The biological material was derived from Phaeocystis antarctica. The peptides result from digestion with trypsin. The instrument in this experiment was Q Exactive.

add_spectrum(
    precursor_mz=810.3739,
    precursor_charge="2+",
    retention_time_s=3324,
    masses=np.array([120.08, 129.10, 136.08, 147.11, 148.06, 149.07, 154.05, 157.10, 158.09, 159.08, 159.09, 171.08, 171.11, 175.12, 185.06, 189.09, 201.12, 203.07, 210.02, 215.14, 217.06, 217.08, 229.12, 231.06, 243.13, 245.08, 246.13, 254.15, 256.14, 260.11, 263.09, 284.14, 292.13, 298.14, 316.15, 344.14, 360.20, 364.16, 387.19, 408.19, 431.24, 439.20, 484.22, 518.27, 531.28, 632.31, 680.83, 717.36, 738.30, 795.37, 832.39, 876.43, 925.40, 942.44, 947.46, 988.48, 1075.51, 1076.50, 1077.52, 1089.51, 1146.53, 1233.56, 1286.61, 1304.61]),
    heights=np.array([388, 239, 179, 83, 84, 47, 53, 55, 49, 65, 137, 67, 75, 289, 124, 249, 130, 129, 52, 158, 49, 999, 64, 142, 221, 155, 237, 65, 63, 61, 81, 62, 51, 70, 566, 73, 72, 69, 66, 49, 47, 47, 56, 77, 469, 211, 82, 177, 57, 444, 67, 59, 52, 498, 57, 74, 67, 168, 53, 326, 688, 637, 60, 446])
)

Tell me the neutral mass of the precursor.
Evaluating 2 × (m/z − 1.00728) gives 1618.733 Da.

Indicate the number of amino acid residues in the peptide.
Peptide length = 15 residues.

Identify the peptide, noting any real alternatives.
SEVASGFFYNSAGQR
Confidence: 0.99

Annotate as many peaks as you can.
imm. F = 120.08, imm. Y = 136.08, y1-NH3+ = 158.09, int. AS = 159.08, int. VA = 171.11, y1+ = 175.12, a2+ = 189.09, int. EV-CO = 201.12, b2+ = 217.08, int. EV = 229.12, int. SGF = 292.13, b3-H2O+ = 298.14, b3+ = 316.15, y3+ = 360.20, b4+ = 387.19, y4+ = 431.24, int. SGFF = 439.20, y5+ = 518.27, y6+ = 632.31, y7+ = 795.37, y8+ = 942.44, y9+ = 1089.51, y10+ = 1146.53, y11+ = 1233.56, y12+ = 1304.61

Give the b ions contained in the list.
b2, b3 and b4.

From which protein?
T-complex protein 1 subunit zeta (PANT1444_LOCUS1413, A0A7S0DY82), residues 247 to 261.